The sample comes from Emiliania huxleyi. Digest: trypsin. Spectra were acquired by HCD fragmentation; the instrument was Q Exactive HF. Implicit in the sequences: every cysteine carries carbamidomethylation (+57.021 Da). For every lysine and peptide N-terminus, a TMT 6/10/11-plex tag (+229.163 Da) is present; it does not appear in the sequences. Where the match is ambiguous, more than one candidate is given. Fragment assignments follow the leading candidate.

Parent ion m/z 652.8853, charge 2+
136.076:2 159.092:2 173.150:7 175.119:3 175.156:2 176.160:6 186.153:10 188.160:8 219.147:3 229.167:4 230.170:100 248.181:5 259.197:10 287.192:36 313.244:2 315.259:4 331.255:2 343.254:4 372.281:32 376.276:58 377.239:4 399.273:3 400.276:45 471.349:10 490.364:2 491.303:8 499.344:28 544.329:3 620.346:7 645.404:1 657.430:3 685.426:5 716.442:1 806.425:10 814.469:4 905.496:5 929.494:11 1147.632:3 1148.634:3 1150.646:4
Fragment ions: y1 (376.276), y2 (491.303), y3 (620.346), y4 (806.425), y5 (905.496), b1 (287.192), b2 (400.276), b3 (499.344), b4 (685.426), b5 (814.469), b6 (929.494), a1 (259.197), a2 (372.281), a3 (471.349), a4 (657.430), Imm-W (159.092), intact tag (230.170)
Proposed peptide: GLVWEDK
P(correct): 99%
Theoretical neutral mass: 1303.7542 Da
Mass error: +1.4 ppm
Intensity explained: 81%
Precursor neutral mass: 1303.756 Da
Residues whose order the peaks leave open: none